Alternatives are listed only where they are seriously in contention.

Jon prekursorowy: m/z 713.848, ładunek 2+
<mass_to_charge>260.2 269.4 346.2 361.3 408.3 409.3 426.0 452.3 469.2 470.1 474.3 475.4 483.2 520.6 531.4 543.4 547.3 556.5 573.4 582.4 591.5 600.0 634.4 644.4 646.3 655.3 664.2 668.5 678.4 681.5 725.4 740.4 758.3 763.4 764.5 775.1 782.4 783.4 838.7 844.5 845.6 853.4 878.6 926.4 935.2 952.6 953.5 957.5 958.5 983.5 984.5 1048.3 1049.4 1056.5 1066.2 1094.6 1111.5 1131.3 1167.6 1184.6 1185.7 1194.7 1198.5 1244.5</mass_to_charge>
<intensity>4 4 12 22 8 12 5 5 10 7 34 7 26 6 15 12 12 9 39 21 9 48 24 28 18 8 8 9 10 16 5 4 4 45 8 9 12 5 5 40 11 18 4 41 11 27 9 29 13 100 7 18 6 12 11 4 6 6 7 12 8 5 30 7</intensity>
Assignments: 983.5 y9, 600.0 y11++, 763.4 y7, 926.4 y8, 474.3 y4, 1198.5 y11, 483.2 b5-H2O, 634.4 y6, 361.3 y3, 646.3 b6-H2O, 531.4 y5, 556.5 y10++, 664.2 b6, 764.5 y7 M+1, 475.4 y4 M+1, 1167.6 b11, 984.5 y9 M+1, 1111.5 y10, 260.2 y2, 1094.6 y10-NH3
Interpretation: EVSQGYECGITIK (prob. 0.99)
Share of listed intensity explained: 47%; Backbone bonds with an ion: 10 of 12; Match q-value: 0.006; Protein: Translation initiation factor IF-2 (infB, P17889); Location: 682-694; Species: Bacillus subtilis; Observed mass: 1425.681 Da

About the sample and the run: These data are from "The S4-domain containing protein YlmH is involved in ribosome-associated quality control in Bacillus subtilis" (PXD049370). Origin (species): Bacillus subtilis subsp. subtilis str. 168. Experimental condition: strain: 168; material: cells; medium: LB; extract: anti-FLAG affinity pull-down, in-gel tryptic digest. Digestion protease: trypsin. Instrument for these spectra: Q Exactive Plus. Expect fragment mass errors of up to 0.5 m/z.